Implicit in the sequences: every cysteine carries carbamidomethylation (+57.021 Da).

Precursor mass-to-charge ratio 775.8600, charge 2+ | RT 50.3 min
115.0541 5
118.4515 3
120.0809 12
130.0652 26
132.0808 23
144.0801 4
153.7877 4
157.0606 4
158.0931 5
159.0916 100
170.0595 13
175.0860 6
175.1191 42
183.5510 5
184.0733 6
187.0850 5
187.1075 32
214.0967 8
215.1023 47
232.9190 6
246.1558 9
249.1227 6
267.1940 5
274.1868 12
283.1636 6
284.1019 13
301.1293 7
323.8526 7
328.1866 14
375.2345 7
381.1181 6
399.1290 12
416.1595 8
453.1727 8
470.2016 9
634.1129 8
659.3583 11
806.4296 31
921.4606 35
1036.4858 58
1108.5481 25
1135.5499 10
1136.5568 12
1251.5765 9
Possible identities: {"WNDVDDFNWLAR": "90%"}
Modifications: none | Formula: C71H95N19O21 | Precursor mass error: +6.7 ppm | Share of listed intensity explained: 65% | Source protein: Tubulin-specific chaperone C (TBCC, Q15814) | Species: Homo sapiens | Precursor neutral mass: 1549.705 Da | Residues the ladder does not order: W1-N2, N8-L10
Ion assignments: 175.1191 [y1 +R]; 246.1558 [y2 +A]; 659.3583 [y5 +NWL]; 806.4296 [y6 +F]; 921.4606 [y7 +D]; 1036.4858 [y8 +D]; 1135.5499 [y9 +V]; 301.1293 [b2 +WN]; 416.1595 [b3 +D]; 158.0931 [y1-NH3]; 284.1019 [b2-NH3]; 399.1290 [b3-NH3]; 187.1075 [int. DV-CO]; 215.1023 [int. DV]; 120.0809 [immonium F]; 159.0916 [immonium W]; 1136.5568 [y9 iso1]

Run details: The sample was sourced from Homo sapiens. Frag. method: HCD.